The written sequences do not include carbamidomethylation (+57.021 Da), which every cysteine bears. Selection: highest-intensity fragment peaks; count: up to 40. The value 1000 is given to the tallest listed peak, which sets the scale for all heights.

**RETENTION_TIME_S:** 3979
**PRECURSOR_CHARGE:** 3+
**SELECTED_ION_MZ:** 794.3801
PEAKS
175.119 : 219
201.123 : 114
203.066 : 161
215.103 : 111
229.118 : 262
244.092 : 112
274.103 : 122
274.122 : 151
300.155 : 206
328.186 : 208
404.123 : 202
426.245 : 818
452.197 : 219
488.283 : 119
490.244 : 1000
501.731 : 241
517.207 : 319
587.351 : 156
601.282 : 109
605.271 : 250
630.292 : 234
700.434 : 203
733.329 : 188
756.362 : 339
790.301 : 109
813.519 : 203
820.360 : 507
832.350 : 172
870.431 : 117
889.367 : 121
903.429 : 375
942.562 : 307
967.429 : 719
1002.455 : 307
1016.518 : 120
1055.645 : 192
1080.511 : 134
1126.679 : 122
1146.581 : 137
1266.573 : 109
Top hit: ICDQISDAVLDAIFSQDPM[Oxidation]AR
Estimated probability: 0.99
PTMs: oxidation on M19; Elemental formula: C100H161N27O36S2; Precursor error: +6.1 ppm; Intensity explained: 75%; Cleavages seen: 13 of 20; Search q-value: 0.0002; Source protein: S-adenosylmethionine synthase (metK, A3DHM4); Precursor neutral mass: 2380.118 Da
Identified fragments: 175.119 = y1; 201.123 = int. IS; 203.066 = int. SD; 229.118 = int. LD; 244.092 = int. DQ; 274.103 = int. SDA; 274.122 = b2; 300.155 = int. LDA; 328.186 = int. VLD; 404.123 = int. CDQ; 426.245 = y4-CH4SO; 490.244 = y4; 517.207 = b4; 605.271 = y5; 630.292 = b5; 733.329 = y6; 756.362 = y7-CH4SO; 820.360 = y7; 832.350 = b7; 903.429 = y8-CH4SO; 967.429 = y8; 1002.455 = b9; 1016.518 = y9-CH4SO; 1080.511 = y9; 1266.573 = y11

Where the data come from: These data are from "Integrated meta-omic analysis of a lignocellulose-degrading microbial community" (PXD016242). Sample conditions: organism: SEM1b microbial consortium (Ruminiclostridium thermocellum, Coprothermobacter proteolyticus, Methanothermobacter thermautotrophicus and others); material: cells from culture; medium: spruce cellulose medium; time: 23 h. Proteolytic enzyme: trypsin. Data were collected with HCD fragmentation on Q Exactive.